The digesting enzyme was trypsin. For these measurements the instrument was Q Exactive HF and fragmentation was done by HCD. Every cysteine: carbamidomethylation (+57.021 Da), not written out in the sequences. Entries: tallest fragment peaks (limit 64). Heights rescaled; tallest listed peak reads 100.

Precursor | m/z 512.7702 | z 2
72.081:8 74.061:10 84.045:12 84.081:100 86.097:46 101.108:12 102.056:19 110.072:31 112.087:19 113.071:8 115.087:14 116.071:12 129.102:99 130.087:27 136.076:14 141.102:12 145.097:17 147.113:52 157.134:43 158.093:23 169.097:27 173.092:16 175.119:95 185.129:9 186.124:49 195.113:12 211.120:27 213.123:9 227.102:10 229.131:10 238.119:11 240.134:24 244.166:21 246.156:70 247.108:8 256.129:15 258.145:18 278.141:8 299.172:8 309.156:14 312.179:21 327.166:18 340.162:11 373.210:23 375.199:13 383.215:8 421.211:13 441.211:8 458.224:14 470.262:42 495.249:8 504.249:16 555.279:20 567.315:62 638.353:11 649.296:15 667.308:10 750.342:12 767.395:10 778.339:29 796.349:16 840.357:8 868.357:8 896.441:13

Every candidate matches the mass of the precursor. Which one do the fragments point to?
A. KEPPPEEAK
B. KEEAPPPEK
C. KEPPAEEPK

Option B. b and y ions matched in the spectrum: 4 for A, 12 for B and 6 for C.

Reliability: 0.99
Peak identities: E-18 immonium = 84.045; K-17 immonium = 84.081; a1 = 101.108; E immonium = 102.056; y1-18 = 129.102; y1-17 = 130.087; y1 = 147.113; b2-18 = 240.134; b2 = 258.145; b5(2+) = 278.141; y3 = 373.210; b7(2+) = 375.199; internal PPPE = 421.211; b4 = 458.224; y4 = 470.262; b5 = 555.279; y5 = 567.315; y6 = 638.353; y7 = 767.395; y8 = 896.441